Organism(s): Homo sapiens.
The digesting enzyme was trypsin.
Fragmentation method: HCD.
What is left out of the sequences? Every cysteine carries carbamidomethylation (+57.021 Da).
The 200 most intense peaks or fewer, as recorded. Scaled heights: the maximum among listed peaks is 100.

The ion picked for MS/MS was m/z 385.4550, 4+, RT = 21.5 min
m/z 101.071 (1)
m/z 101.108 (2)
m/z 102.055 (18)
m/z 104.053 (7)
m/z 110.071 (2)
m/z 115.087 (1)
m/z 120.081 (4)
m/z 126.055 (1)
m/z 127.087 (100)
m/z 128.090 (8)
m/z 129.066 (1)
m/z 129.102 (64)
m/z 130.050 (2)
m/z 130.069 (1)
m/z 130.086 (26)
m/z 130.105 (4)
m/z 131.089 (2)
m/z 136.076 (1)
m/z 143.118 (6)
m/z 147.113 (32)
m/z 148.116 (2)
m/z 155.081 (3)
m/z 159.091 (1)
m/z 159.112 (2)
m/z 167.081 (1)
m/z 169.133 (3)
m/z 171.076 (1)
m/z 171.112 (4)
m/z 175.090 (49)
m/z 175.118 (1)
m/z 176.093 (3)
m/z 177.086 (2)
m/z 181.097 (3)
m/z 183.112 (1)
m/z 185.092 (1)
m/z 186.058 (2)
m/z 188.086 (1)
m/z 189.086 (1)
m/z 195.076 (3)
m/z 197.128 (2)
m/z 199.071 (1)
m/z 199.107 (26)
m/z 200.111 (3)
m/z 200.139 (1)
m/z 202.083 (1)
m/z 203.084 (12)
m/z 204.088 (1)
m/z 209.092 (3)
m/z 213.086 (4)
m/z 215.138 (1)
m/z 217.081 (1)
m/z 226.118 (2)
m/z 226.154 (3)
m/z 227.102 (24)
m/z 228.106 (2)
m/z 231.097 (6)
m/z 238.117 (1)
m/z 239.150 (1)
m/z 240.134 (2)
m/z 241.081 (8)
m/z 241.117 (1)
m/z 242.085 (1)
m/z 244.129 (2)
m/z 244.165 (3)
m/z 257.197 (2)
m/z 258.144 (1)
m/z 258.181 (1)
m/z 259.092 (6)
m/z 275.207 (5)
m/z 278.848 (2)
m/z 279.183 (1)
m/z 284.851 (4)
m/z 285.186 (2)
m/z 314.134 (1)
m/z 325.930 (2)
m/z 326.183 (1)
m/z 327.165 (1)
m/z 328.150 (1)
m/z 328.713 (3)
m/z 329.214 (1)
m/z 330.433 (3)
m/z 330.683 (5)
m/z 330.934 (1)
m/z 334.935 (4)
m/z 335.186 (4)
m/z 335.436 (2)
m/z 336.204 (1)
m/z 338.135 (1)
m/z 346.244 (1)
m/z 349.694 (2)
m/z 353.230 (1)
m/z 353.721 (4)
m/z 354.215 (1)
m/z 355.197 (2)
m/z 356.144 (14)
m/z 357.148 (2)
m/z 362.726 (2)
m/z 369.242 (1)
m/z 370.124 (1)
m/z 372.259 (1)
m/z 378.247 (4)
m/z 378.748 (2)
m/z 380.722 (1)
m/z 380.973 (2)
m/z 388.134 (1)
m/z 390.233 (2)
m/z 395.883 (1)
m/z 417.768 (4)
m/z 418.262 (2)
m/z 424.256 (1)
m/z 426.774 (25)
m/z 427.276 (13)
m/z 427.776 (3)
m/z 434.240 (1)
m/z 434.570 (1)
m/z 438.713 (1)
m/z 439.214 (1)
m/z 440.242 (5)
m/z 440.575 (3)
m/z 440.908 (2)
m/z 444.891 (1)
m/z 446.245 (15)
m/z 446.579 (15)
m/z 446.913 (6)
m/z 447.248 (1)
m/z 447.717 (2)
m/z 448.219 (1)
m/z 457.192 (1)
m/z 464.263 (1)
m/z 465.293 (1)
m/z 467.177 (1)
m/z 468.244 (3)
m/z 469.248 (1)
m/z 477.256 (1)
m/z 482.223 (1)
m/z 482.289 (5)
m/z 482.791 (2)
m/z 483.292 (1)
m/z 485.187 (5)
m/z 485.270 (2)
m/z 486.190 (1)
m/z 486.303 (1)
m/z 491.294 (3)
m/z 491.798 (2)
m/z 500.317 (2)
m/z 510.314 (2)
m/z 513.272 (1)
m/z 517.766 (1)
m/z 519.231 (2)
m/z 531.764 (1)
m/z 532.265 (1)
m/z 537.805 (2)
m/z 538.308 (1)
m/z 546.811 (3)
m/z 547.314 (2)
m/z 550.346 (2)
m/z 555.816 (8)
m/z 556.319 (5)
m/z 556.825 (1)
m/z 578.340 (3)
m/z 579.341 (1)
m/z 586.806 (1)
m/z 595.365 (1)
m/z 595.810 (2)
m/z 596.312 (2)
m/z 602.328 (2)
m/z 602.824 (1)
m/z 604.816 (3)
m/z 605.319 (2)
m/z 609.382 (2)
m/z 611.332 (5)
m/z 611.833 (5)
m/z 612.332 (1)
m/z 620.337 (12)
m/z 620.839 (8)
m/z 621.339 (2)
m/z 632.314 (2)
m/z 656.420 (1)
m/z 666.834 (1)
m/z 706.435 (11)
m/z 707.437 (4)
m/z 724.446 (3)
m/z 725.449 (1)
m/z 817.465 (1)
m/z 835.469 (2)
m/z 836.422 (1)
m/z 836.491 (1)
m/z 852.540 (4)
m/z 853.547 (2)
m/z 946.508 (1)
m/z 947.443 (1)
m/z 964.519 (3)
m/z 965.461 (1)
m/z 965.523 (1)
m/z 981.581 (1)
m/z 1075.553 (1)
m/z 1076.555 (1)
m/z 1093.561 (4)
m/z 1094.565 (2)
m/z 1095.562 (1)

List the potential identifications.
AMPEEEPVRGPAKK
ID confidence: very high

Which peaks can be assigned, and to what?
101.108 is imm. K, 102.055 is imm. E, 104.053 is imm. M, 129.102 is y1-H2O, 130.086 is y1-NH3, 131.089 is y1-NH3+i, 147.113 is y1, 148.116 is y1+i, 175.090 is a2, 176.093 is a2+i, 203.084 is b2, 204.088 is b2+i, 226.118 is internal GPA, 257.197 is y2-H2O, 258.181 is y2-NH3, 275.207 is y2, 284.851 is y8³⁺, 285.186 is y8³⁺+i, 328.713 is y6²⁺, 329.214 is y6²⁺+i, 334.935 is y12⁴⁺, 335.186 is y12⁴⁺+i, 335.436 is y12⁴⁺+2i, 338.135 is internal PEE-H2O, 346.244 is y3, 353.230 is internal PVR, 354.215 is internal GPAK, 356.144 is internal PEE, 357.148 is internal PEE+i, 370.124 is internal EEE-H2O, 378.247 is y7²⁺, 378.748 is y7²⁺+i, 388.134 is internal EEE, 418.262 is y8-NH3²⁺, 426.774 is y8²⁺, 427.276 is y8²⁺+i, 427.776 is y8²⁺+2i, 446.245 is y12³⁺, 446.579 is y12³⁺+i, 446.913 is y12³⁺+2i, 447.248 is y12³⁺+3i, 482.289 is y9-H2O²⁺, 482.791 is y9-H2O²⁺+i, 483.292 is y9-H2O²⁺+2i, 485.187 is internal PEEE, 486.190 is internal PEEE+i, 491.294 is y9²⁺, 491.798 is y9²⁺+i, 500.317 is y5, 546.811 is y10-H2O²⁺, 547.314 is y10-H2O²⁺+i, 555.816 is y10²⁺, 556.319 is y10²⁺+i, 556.825 is y10²⁺+2i, 578.340 is internal PVRGPA, 579.341 is internal PVRGPA+i, 611.332 is y11-H2O²⁺, 611.833 is y11-H2O²⁺+i, 612.332 is y11-H2O²⁺+2i, 620.337 is y11²⁺, 620.839 is y11²⁺+i, 621.339 is y11²⁺+2i, 656.420 is y6, 852.540 is y8, 853.547 is y8+i, 981.581 is y9